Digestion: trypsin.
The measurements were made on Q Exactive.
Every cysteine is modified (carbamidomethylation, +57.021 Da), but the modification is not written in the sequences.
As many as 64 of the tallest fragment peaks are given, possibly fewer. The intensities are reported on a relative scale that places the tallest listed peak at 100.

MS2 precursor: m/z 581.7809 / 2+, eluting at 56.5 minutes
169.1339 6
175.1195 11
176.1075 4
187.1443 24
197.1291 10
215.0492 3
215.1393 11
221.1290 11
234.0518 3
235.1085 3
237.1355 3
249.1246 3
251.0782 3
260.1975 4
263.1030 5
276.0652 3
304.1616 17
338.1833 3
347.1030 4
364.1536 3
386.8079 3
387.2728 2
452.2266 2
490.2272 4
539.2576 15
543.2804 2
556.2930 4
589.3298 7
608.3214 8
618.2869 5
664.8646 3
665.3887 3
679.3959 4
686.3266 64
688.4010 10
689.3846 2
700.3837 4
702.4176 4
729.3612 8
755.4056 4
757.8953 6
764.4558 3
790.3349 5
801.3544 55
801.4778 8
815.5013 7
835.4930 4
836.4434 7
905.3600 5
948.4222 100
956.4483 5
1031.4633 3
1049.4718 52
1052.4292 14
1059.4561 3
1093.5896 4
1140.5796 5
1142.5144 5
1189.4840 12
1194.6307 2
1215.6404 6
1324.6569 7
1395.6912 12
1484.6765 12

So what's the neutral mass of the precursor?
It comes to 1161.547 Da, via (m/z − 1.00728) × 2.

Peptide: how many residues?
Its length is 9 residues.

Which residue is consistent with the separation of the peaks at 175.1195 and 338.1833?
Gap of 163.0638 observed, consistent with residue mass 163.0633 for tyrosine (Y).

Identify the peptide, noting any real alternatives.
1) ITFDFSNYR 0.99

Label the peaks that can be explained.
175.1195 -> y1; 187.1443 -> a2; 197.1291 -> b2-H2O; 215.1393 -> b2; 221.1290 -> int. TF-CO; 235.1085 -> int. FS; 249.1246 -> int. TF; 263.1030 -> int. FD; 338.1833 -> y2; 364.1536 -> int. TFD; 452.2266 -> y3; 539.2576 -> y4; 686.3266 -> y5; 801.3544 -> y6; 948.4222 -> y7; 1031.4633 -> y8-H2O; 1049.4718 -> y8
Likely also present: WKEDLGIPVVHFDGDQADER (4+, m/z 582.28): 304.1616 -> y2; 490.2272 -> y4; 618.2869 -> y5; 729.3612 -> b6; 790.3349 -> y7; 905.3600 -> y8; 1052.4292 -> y9; 1189.4840 -> y10; 1484.6765 -> y13